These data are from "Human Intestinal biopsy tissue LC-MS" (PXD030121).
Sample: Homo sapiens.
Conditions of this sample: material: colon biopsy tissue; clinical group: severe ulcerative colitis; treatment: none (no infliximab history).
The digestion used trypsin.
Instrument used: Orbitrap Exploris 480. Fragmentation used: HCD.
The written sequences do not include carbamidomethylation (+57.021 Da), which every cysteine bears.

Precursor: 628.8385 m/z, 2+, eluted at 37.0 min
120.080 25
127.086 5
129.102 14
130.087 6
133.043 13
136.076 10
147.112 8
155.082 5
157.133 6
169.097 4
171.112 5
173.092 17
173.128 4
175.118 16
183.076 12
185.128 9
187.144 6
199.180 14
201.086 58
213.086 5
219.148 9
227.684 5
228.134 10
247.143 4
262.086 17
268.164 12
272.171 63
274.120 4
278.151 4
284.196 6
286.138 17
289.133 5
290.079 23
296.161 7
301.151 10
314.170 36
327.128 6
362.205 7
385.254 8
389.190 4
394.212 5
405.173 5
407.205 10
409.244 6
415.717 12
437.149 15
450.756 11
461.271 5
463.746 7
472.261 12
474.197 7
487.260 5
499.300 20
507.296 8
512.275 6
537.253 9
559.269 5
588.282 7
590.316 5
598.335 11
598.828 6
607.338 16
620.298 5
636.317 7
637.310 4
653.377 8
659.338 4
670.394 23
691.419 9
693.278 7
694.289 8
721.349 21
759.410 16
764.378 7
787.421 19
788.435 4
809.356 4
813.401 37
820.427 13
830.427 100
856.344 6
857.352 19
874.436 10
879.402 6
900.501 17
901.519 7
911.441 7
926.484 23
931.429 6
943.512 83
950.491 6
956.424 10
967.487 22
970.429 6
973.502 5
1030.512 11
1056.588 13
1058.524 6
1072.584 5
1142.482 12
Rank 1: EAIICK[Carbamyl]NIPR
Confidence: good
Theoretical neutral mass: 1255.6707 Da; Cleavages seen: 8 of 9; Residues the ladder does not order: E1-A2
Explained peaks: 133.043: imm. C(cam), 157.133: AI-CO internal, 173.092: a2+, 175.118: y1+, 183.076: b2-H2O+, 185.128: AI internal, 201.086: b2+, 228.134: NI internal, 272.171: y2+, 274.120: IC internal, 296.161: b3-H2O+, 314.170: b3+, 385.254: y3+, 407.205: y6-NH3++, 409.244: b4-H2O+, 415.717: y6++, 463.746: y7-NH3++, 472.261: y7++, 499.300: y4+, 653.377: y5-NH3+, 670.394: y5+, 813.401: y6-NH3+, 830.427: y6+, 926.484: y7-NH3+, 943.512: y7+, 1056.588: y8+